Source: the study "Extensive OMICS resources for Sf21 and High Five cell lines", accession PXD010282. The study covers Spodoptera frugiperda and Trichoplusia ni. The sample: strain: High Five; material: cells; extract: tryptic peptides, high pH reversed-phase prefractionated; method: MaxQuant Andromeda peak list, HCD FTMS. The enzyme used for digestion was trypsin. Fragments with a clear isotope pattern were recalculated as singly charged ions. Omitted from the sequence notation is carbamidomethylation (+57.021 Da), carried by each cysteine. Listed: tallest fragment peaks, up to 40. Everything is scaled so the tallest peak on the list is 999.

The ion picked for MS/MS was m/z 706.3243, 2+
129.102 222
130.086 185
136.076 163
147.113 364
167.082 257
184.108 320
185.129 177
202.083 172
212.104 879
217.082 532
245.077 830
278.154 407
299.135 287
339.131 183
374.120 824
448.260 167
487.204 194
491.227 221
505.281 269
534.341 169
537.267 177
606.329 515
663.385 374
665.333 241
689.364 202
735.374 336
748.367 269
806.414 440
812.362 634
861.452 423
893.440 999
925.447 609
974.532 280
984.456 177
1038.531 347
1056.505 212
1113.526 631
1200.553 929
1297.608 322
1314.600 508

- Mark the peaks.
  - 147.113: y1
- 537.267: y4
- 665.333: y5
- 812.362: y6
- 925.447: y7
- 1038.531: y8
- 245.077: b2
- 374.120: b3
- 487.204: b4
- 129.102: y1-H2O
- 130.086: y1-NH3
- 748.367: y6-CH4SO
- 861.452: y7-CH4SO
- 974.532: y8-CH4SO
- 217.082: a2

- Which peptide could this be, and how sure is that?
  {"DEELLM[Oxidation]QNFEK": "near certain"}